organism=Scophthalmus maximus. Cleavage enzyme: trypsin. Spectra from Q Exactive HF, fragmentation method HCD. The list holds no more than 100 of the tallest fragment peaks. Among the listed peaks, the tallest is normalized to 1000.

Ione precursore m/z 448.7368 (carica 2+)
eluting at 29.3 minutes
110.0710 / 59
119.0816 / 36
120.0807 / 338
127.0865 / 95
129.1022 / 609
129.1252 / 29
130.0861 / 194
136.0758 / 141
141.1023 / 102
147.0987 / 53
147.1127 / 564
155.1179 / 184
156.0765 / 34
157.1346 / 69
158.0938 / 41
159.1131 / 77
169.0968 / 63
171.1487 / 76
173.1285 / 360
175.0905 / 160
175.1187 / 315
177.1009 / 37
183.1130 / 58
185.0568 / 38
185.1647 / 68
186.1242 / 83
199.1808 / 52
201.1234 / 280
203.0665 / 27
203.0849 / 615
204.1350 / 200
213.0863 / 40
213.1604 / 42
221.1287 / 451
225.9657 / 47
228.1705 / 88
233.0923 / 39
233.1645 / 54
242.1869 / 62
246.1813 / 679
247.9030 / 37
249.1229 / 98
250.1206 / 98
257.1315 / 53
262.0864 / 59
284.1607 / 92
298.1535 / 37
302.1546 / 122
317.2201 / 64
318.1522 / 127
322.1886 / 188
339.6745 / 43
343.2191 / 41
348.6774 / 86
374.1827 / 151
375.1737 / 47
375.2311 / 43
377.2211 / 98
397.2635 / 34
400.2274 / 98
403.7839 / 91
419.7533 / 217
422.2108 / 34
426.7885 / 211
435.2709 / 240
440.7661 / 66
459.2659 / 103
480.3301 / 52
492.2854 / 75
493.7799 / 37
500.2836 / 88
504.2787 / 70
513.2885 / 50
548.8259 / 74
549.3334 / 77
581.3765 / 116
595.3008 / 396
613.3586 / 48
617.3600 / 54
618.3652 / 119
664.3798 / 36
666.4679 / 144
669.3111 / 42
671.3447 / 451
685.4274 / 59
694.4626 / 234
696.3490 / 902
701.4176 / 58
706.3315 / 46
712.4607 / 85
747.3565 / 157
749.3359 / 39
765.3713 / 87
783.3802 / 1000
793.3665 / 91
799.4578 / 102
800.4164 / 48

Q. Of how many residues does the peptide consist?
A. The peptide has 7 residues.

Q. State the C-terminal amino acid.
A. That is arginine (R).

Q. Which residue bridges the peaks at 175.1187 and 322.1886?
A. The residue matching the gap of 147.0699 is phenylalanine (F), residue mass 147.0684.

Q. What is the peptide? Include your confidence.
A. LSTC[Carbamidomethyl]LFR, secure, 99%

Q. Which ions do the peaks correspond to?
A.
* 175.1187 = y1
* 322.1886 = y2
* 435.2709 = y3
* 595.3008 = y4
* 298.1535 = y4++
* 696.3490 = y5
* 348.6774 = y5++
* 783.3802 = y6
* 201.1234 = b2
* 158.0938 = y1-NH3
* 339.6745 = y5-H2O++
* 765.3713 = y6-H2O
* 183.1130 = b2-H2O
* 284.1607 = b3-H2O
* 173.1285 = a2
* 120.0807 = immonium F

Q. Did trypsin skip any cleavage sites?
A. There are none.

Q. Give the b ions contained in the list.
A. b2.

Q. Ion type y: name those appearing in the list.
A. y1, y2, y3, y4, y5 and y6.

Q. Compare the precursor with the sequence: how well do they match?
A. Computed m/z 448.7366, giving +0.5 ppm error.